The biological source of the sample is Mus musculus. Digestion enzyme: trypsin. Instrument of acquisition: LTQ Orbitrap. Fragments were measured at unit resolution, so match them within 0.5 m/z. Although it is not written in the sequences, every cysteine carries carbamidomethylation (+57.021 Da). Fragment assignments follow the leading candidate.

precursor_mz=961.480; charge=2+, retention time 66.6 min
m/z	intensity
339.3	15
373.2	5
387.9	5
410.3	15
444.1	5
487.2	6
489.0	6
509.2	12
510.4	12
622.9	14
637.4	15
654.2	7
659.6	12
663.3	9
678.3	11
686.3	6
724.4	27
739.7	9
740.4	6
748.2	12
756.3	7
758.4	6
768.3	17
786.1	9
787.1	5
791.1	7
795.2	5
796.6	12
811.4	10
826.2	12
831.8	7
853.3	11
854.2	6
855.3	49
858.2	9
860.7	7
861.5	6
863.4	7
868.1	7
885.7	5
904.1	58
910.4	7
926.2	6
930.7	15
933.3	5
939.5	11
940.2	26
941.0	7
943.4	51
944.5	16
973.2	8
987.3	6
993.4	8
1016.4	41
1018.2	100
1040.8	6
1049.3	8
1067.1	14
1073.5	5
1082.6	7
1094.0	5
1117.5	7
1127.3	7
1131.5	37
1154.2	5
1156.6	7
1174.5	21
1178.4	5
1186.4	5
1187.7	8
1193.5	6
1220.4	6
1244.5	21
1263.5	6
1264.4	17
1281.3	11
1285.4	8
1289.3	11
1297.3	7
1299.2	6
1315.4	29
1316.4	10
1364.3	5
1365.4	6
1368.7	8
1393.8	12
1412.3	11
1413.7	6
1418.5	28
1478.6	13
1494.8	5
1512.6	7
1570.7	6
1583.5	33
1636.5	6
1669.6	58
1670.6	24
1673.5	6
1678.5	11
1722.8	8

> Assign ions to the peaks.
339.3 (y3), 410.3 (y4), 487.2 (b4-NH3), 509.2 (y5), 637.4 (y6), 748.2 (b6), 768.3 (y7), 855.3 (y8), 904.1 (b8), 1018.2 (y9), 1049.3 (b9-H2O), 1067.1 (b9), 1117.5 (y10), 1156.6 (y11-H2O), 1174.5 (y11), 1285.4 (b11), 1289.3 (y12), 1413.7 (b12), 1418.5 (y13), 1512.6 (b13), 1583.5 (b14)

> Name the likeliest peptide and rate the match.
LQYVEDGVYSMQVASAR[+6.0201] [almost certain, 99%]

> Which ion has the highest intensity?
At m/z 1018.2: y9, corresponding to the last 9 residues (YSMQVASAR), charge 1+.

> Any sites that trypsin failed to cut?
No missed sites.

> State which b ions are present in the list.
b6, b8, b9, b11, b12, b13 and b14.